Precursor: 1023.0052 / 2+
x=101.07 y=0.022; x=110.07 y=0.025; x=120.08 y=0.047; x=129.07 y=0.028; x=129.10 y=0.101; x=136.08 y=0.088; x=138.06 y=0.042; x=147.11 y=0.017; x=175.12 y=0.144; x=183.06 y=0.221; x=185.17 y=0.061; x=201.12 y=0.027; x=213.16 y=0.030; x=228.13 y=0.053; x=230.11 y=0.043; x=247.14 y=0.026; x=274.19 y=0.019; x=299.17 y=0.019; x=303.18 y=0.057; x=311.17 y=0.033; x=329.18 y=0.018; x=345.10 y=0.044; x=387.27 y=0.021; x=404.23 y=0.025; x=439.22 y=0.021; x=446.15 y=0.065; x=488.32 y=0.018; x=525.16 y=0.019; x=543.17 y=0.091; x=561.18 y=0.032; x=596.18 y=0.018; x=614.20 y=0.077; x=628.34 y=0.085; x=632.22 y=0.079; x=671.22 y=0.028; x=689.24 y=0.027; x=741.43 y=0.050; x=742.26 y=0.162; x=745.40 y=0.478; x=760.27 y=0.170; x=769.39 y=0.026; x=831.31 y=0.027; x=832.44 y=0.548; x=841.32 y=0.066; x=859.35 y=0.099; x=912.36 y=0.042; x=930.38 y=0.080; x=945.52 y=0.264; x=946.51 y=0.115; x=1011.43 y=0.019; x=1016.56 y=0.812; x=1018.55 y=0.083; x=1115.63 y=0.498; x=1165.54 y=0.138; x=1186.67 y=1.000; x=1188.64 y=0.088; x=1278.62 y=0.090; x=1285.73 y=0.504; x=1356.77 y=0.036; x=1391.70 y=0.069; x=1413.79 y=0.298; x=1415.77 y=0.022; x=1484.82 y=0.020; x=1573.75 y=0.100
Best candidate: GGDDTDAGAVAVALSPC(cam)TIVR 0.99
Modified residues: carbamidomethylation on C17
Elemental formula: C84H141N25O32S
Precursor mass error: +3.1 ppm
Explained intensity: 78%
Bond coverage: 16 of 20
Source protein: Transmembrane protein (TB927.1.860, Q4GZD2)
Position in protein: 91-111
Species: Trypanosoma brucei
Residues whose order the peaks leave open: G1-D4, P16-C17
Annotated peaks:
- int(AG-CO), 101.07
- int(AG), 129.07
- y(1), 175.12
- int(IV-CO), 185.17
- int(LS), 201.12
- int(IV), 213.16
- int(GAV), 228.13
- y(2), 274.19
- int(AGAV), 299.17
- b(4), 345.10
- y(3), 387.27
- b(5), 446.15
- y(4), 488.32
- b(6)-H2O, 543.17
- b(6), 561.18
- b(7)-H2O, 614.20
- b(7), 632.22
- b(8)-H2O, 671.22
- b(8), 689.24
- b(9)-H2O, 742.26
- y(6), 745.40
- b(9), 760.27
- y(7), 832.44
- b(10)-H2O, 841.32
- b(10), 859.35
- b(11)-H2O, 912.36
- b(11), 930.38
- y(8), 945.52
- y(9), 1016.56
- y(10), 1115.63
- y(11), 1186.67
- y(12), 1285.73
- y(13), 1356.77
- y(14), 1413.79
- y(15), 1484.82

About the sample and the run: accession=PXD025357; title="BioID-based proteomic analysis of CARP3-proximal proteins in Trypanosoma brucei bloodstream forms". The sample material stems from Trypanosoma brucei. The sample: material: cells; time: bloodstream form. Protease for the digest: trypsin. Measured on Q Exactive. The peak lists were processed by MaxQuant, which moves fragments of known charge to their 1+ m/z.